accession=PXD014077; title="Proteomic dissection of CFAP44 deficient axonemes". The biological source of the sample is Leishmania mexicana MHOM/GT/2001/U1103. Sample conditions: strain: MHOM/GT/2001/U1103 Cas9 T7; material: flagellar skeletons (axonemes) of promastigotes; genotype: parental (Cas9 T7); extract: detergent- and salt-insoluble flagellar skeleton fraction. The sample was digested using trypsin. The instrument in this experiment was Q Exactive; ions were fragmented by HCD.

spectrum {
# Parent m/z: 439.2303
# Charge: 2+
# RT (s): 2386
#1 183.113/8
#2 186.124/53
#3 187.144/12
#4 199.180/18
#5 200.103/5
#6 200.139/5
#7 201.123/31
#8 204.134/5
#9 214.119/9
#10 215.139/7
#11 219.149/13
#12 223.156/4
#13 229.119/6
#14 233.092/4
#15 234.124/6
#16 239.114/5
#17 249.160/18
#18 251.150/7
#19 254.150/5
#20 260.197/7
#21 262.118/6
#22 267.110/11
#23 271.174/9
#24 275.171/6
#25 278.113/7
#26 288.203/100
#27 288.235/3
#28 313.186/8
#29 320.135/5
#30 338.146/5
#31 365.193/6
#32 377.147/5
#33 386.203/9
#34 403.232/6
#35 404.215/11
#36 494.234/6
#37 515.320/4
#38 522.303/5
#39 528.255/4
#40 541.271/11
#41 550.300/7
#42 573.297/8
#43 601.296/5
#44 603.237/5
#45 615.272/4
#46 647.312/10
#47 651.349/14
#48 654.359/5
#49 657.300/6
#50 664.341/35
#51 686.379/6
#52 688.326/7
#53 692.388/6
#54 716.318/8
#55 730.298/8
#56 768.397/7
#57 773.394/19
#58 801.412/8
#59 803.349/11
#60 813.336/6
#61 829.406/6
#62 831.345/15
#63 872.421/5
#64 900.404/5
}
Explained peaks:
y(2)+ 288.203
a(2)+ 186.124
y(5)+ 664.341
y(5)-NH3+ 647.312
y(3)-NH3+ 386.203
b(2)+ 214.119
y(2)-NH3+ 271.174
y(4)+ 550.300
y(3)+ 403.232
internal NFD 377.147
Sequence: NVNFDLR
Certainty: almost certain, 98%
Alternative assignments: none in contention
PTMs: none
Chemical formula: C38H60N12O12
Mass error: +0.8 ppm
Explained intensity: 36%
Bonds covered: 4 of 6
Organism: Leishmania mexicana
Measured neutral mass: 876.446 Da